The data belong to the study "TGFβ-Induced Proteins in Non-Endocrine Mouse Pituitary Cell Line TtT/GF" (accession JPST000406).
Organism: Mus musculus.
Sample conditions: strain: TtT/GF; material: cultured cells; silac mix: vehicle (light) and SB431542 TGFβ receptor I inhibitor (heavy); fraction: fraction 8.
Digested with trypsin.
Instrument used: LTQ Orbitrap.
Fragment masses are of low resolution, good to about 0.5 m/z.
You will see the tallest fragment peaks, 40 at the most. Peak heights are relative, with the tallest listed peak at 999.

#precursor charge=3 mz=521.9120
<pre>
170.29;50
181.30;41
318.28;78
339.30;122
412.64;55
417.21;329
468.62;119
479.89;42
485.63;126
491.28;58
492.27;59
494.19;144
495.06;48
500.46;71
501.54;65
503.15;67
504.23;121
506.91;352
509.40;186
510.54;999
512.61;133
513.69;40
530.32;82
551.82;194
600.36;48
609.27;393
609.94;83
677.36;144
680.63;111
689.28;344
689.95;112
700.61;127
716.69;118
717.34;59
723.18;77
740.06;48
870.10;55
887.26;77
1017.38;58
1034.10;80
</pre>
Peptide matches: {"WC(cam)DDYFFIVHR(+6)": "firm, 99%"}
Modified residues: carbamidomethylation on C2 and a heavy SILAC label on R11; Calculated monoisotopic mass: 1562.7072 Da; Precursor error: +4.5 ppm; Bond coverage: 9 of 10; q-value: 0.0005; Protein match: Oxygen-dependent coproporphyrinogen-III oxidase, mitochondrial (Cpox, P36552); Location: 307-317; Measured neutral mass: 1562.714 Da
What each peak is:
<pre>
170.29;50 <?>
181.30;41 <?>
318.28;78 <y2>
339.30;122 <y5^2>
412.64;55 <y6^2>
417.21;329 <y3>
468.62;119 <?>
479.89;42 <?>
485.63;126 <?>
491.28;58 <?>
492.27;59 <?>
494.19;144 <y7^2>
495.06;48 <?>
500.46;71 <?>
501.54;65 <?>
503.15;67 <?>
504.23;121 <?>
506.91;352 <?>
509.40;186 <?>
510.54;999 <?>
512.61;133 <?>
513.69;40 <?>
530.32;82 <y4>
551.82;194 <y8^2>
600.36;48 <y9-H2O^2>
609.27;393 <y9^2>
609.94;83 <?>
677.36;144 <y5>
680.63;111 <?>
689.28;344 <y10^2>
689.95;112 <?>
700.61;127 <?>
716.69;118 <?>
717.34;59 <?>
723.18;77 <?>
740.06;48 <b5>
870.10;55 <?>
887.26;77 <b6>
1017.38;58 <?>
1034.10;80 <?>
</pre>